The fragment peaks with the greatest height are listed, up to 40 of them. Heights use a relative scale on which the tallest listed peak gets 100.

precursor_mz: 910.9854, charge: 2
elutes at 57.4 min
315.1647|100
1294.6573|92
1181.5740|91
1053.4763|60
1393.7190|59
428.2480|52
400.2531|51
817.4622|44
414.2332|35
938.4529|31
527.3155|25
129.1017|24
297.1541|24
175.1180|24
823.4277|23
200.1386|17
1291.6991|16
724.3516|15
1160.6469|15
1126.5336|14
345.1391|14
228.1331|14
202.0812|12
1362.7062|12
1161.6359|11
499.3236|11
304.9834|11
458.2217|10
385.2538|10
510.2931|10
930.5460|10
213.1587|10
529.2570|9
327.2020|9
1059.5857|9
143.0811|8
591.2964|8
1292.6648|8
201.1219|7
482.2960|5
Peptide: ISNIVIKDDVASEVYR, probability 0.99
Modified residues: none
Molecular formula: C80H133N21O27
Protein's organism: Mus musculus
Precursor neutral mass: 1819.956 Da
Residues the ladder does not order: I1-S2, A11-Y15
Fragment matches: y1 at 175.12, int(NI-CO) at 200.14, b2 at 201.12, int(SN) at 202.08, int(IV) at 213.16, int(NI) at 228.13, b3-H2O at 297.15, b3 at 315.16, int(NIV) at 327.20, a4 at 400.25, int(SNIV) at 414.23, b4 at 428.25, a5 at 499.32, b5-NH3 at 510.29, b5 at 527.32, y10(2+) at 591.30, y6 at 724.35, y7 at 823.43, y8 at 938.45, y9 at 1053.48, y10 at 1181.57, y11 at 1294.66, y12 at 1393.72
Likely interfering peptide: AASDIAMTELPPTHPIR (2+, m/z 910.47): b2 at 143.08, b4 at 345.14, y3 at 385.25, b5 at 458.22, b6 at 529.26, y7 at 817.46, y8 at 930.55, y9 at 1059.59, y12 at 1362.71

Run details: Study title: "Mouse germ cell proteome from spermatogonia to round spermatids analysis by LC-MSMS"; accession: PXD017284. Sample source (organism): Mus musculus. Sample details: material: male germ cells; fraction: fraction 2. Proteins were cut into peptides with trypsin. Fragmentation was carried out by HCD, with Q Exactive HF as the instrument.